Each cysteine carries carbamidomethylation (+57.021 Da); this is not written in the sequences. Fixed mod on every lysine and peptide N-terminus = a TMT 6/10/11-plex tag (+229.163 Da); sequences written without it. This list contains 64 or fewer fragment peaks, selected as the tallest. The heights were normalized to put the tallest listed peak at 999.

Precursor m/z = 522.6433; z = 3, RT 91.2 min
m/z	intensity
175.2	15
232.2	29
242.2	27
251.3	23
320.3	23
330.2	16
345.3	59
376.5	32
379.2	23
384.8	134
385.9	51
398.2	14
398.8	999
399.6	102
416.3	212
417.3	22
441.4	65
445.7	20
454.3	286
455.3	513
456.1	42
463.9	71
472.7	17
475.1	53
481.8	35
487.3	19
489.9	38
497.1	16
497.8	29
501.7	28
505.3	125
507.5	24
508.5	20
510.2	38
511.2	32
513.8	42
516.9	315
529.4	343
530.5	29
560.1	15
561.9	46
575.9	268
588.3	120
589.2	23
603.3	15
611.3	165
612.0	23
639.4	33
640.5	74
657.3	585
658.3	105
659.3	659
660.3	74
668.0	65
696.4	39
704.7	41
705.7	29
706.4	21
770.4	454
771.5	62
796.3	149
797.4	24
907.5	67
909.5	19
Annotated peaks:
y2 232.2
y3 345.3
y4 416.3
y5 529.4
y6 657.3
y7 770.4
y8 907.5
y8^2 454.3
y9^2 489.9
b2 475.1
b3 588.3
b4 659.3
b5 796.3
b5^2 398.8
b6 909.5
b6^2 455.3
b8^2 575.9
b9^2 611.3
b10^2 668.0
b11^2 696.4
precursor-18^3 516.9
y4 13C 417.3
y5 13C 530.5
b3 13C 589.2
y6 13C 658.3
b4 13C 660.3
y7 13C 771.5
b5 13C 797.4
Top candidate: MNIAHLQLALGR
Confidence: 0.99
Formula: C66[13C]4H121N20[15N]O17S
Calculated mass: 1564.9075 Da
Protein match: G-protein-signaling modulator 1 (Gpsm1, Q6IR34)
Protein positions: 370-381
Organism: Mus musculus
Measured neutral mass: 1564.908 Da

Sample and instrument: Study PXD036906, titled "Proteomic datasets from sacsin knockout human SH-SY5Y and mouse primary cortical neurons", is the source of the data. Biological source: Mus musculus. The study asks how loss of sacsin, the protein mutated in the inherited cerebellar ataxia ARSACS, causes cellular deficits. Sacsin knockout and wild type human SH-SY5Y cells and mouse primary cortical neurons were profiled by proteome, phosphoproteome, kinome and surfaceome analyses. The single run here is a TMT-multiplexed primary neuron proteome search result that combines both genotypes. The proteins underwent trypsin digestion. The method of fragmentation was CID. Expect fragment mass errors of up to 0.5 m/z.